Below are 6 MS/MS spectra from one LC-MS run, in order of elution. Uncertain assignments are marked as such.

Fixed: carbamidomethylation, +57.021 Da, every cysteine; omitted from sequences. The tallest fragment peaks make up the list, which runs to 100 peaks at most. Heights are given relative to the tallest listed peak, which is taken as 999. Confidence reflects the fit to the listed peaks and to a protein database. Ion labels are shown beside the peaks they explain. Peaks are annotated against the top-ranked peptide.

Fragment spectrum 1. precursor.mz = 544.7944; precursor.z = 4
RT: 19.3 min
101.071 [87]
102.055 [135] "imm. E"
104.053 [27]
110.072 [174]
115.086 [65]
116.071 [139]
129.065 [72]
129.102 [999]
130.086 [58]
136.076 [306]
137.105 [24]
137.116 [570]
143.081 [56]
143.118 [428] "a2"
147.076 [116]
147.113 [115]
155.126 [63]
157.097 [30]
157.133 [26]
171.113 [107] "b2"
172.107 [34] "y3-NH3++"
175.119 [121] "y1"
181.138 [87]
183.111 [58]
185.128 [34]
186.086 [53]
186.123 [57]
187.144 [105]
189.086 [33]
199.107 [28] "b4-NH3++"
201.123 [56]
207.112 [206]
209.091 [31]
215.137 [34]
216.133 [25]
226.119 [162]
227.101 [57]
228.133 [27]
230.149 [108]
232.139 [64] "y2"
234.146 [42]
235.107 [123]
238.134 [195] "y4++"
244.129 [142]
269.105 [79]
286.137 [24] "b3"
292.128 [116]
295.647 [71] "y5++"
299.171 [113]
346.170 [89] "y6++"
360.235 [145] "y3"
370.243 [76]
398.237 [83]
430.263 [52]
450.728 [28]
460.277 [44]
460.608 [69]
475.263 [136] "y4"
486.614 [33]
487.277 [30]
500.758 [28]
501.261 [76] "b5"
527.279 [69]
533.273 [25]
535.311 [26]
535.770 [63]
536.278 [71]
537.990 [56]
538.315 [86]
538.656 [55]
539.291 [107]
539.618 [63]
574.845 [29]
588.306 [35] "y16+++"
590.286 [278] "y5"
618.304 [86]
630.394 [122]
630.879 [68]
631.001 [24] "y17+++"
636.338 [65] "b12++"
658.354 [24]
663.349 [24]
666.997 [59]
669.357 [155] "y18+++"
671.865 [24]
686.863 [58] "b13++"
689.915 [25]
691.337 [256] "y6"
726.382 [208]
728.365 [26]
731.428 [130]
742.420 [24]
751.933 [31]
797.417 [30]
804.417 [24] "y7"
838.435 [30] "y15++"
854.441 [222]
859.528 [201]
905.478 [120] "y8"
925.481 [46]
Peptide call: AVDKSTGKENKITITN(deam)DKGR
Probability: 99%
Molecular formula: C90H158N28O34

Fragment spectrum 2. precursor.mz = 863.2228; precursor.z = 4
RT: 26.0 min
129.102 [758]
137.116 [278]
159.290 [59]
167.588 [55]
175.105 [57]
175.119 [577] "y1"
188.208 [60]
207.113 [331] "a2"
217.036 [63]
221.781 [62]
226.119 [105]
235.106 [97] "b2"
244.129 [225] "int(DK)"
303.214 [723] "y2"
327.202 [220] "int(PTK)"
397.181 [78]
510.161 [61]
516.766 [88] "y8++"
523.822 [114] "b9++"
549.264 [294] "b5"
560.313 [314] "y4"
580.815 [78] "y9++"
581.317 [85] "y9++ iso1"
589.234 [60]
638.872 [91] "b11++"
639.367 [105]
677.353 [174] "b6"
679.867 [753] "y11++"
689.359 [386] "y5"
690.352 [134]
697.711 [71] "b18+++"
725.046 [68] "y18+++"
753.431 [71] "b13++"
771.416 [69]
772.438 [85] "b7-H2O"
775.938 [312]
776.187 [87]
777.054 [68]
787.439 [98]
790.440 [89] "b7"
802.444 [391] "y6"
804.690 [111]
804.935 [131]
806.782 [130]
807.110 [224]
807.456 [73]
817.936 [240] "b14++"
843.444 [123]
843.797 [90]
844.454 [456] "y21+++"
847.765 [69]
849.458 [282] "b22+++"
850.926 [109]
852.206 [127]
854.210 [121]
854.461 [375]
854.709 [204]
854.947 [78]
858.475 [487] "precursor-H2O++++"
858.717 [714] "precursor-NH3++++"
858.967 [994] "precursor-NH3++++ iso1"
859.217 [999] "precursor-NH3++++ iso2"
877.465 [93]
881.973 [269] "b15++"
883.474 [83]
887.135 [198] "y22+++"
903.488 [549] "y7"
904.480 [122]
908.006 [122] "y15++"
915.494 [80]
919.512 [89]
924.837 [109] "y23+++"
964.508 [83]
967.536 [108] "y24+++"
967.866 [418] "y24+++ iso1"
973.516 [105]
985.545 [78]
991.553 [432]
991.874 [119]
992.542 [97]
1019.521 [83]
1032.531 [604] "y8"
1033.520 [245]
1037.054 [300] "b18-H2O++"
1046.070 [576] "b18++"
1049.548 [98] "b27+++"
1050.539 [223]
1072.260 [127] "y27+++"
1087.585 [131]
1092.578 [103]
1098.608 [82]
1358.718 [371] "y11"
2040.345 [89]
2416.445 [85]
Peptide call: SFDKAKLKKTETQEKNTLPTKETIEQEKR with an M+1 precursor
Probability: 70%
Also possible: SFDKAKLKKTETQEKN(deam)TLPTKETIEQEKR, probability 15%

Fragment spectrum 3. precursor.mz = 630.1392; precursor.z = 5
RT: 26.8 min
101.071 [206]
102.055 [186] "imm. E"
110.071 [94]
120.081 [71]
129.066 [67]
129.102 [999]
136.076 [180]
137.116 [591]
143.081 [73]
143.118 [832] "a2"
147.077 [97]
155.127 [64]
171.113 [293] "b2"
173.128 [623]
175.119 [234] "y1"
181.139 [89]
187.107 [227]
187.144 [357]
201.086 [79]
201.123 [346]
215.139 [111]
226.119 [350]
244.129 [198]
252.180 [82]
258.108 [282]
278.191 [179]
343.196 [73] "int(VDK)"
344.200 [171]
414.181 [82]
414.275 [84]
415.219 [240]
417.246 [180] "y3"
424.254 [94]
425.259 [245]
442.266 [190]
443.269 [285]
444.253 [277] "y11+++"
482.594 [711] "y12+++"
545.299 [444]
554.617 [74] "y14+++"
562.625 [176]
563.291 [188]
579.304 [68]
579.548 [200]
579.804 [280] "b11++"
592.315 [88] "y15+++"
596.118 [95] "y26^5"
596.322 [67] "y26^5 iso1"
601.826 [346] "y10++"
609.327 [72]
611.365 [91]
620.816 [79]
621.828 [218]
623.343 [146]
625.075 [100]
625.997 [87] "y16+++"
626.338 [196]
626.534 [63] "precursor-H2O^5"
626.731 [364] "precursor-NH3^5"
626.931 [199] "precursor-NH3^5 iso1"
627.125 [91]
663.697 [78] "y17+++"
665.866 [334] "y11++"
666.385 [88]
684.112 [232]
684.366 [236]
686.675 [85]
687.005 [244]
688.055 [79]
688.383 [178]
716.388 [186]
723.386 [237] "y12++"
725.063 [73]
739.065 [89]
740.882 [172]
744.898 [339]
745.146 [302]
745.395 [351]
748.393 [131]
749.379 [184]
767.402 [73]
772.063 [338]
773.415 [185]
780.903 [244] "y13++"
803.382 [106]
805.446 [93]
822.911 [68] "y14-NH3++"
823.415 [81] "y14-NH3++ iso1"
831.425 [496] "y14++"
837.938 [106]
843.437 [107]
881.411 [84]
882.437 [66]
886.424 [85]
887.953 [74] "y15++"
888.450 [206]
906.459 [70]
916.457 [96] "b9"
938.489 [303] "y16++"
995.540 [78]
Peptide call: AVDKSTGKENKITITN(deam)DKGRLSKEDIER
Probability: 90%
Molecular formula: C131H228N40O49

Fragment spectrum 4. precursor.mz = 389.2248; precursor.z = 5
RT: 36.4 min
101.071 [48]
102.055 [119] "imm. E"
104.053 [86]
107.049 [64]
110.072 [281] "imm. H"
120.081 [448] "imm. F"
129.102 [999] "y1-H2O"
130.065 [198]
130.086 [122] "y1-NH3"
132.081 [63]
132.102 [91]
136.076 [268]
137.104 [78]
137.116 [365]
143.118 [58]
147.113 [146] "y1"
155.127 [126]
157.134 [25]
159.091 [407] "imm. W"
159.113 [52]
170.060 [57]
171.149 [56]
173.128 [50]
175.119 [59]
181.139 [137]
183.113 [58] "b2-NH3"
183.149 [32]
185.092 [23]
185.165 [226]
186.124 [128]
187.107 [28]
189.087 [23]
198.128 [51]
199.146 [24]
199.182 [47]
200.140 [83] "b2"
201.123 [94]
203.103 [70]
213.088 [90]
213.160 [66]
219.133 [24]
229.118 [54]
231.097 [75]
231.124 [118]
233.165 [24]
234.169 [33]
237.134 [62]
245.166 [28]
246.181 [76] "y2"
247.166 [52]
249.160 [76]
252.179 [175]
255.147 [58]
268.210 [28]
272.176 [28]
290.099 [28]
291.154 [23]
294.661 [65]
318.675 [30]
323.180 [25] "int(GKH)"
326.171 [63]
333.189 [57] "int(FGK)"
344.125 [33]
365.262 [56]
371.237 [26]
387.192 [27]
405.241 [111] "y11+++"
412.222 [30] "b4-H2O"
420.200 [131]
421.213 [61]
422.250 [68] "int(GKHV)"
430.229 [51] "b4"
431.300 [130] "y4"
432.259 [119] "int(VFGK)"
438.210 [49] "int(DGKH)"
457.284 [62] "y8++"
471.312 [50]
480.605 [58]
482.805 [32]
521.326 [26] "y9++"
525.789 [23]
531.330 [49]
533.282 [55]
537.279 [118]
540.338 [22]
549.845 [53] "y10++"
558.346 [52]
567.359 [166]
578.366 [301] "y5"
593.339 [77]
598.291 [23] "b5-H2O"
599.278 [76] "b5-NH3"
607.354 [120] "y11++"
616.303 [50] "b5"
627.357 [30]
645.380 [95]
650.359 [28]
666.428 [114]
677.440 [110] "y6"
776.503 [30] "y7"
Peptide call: AKTEWLDGKHVVFGKVK
Probability: 99%
Molecular formula: C91H144N24O23

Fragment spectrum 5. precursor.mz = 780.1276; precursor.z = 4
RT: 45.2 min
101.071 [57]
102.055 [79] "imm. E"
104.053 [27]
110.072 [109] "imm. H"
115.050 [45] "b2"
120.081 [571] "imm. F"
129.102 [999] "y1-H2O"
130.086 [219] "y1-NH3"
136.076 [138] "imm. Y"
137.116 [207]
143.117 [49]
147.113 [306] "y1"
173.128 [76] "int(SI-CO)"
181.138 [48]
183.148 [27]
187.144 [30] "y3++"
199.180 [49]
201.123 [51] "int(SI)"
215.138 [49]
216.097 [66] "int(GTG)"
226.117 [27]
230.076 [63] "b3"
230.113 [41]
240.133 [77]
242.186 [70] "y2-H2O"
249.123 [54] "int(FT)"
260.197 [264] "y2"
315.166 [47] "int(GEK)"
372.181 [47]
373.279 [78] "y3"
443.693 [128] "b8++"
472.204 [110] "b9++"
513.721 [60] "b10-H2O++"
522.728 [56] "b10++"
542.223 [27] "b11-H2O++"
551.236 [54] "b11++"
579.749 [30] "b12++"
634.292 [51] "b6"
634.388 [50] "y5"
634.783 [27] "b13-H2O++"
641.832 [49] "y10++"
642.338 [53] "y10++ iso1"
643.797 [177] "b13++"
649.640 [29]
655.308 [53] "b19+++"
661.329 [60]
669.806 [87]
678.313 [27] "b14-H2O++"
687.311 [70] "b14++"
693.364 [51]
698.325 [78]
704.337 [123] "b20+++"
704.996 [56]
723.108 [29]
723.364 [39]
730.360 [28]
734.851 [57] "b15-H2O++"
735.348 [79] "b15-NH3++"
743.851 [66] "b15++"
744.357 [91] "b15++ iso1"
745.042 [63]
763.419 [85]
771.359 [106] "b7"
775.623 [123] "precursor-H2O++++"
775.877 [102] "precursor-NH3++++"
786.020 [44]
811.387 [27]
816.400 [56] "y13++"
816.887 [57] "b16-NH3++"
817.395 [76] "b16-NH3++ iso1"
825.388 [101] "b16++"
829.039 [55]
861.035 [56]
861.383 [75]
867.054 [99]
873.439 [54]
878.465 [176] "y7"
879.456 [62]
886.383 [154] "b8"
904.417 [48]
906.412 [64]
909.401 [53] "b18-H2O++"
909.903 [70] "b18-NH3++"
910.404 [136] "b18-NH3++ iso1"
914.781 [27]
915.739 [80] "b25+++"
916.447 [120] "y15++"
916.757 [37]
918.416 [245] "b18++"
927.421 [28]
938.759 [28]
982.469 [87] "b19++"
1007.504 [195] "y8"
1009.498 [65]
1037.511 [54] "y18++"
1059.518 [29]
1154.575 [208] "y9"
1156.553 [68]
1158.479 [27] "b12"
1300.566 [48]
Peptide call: GGDFTRHN(deam)GTGGKSIYGEKFEDENFILK
Probability: 99%
Molecular formula: C138H205N37O46

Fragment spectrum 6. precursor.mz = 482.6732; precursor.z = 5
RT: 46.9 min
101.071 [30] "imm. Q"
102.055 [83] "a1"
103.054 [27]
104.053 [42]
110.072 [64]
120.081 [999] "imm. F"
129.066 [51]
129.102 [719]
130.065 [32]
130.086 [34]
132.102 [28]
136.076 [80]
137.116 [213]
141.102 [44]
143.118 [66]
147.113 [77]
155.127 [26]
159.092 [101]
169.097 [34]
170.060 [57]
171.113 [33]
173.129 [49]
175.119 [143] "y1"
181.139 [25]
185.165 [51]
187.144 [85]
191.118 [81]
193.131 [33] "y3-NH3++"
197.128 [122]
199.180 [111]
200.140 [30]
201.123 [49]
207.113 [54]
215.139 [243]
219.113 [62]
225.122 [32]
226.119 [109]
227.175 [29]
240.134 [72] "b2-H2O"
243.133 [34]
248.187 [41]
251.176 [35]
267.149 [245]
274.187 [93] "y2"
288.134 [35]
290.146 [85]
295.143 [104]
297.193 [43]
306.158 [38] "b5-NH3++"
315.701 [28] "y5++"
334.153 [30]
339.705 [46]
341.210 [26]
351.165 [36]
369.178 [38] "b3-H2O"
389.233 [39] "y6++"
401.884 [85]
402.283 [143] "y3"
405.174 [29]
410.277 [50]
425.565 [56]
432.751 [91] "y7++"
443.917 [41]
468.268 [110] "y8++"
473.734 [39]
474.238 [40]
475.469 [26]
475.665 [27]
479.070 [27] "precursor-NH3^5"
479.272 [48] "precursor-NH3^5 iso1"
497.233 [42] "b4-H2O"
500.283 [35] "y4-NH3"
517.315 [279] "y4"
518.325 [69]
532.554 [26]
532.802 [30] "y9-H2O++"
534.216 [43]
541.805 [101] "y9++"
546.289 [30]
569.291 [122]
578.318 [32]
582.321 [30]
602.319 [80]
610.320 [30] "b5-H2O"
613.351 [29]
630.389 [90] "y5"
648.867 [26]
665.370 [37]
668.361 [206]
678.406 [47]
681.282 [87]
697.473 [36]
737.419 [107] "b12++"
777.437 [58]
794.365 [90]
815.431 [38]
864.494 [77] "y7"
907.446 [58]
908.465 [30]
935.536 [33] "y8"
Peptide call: EKEQIKTLNNKFASFIDKVR with an M+1 precursor
Probability: 90%
Molecular formula: C108H178N30O32
Probably co-isolated: EIPAKIIFEDDR, charge 3, m/z 482.59; its peaks: 243.13 (b2), 290.15 (y2), 405.17 (y3), 534.22 (y4), 681.28 (y5), 794.37 (y6), 907.45 (y7)

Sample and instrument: Biological source: Homo sapiens. Conditions of this sample: strain: MCF-7; material: cell lysate; method: SILAC, Q Exactive; silac pair: MCF-7 vs MCF-7 control. Fragmentation technique: HCD.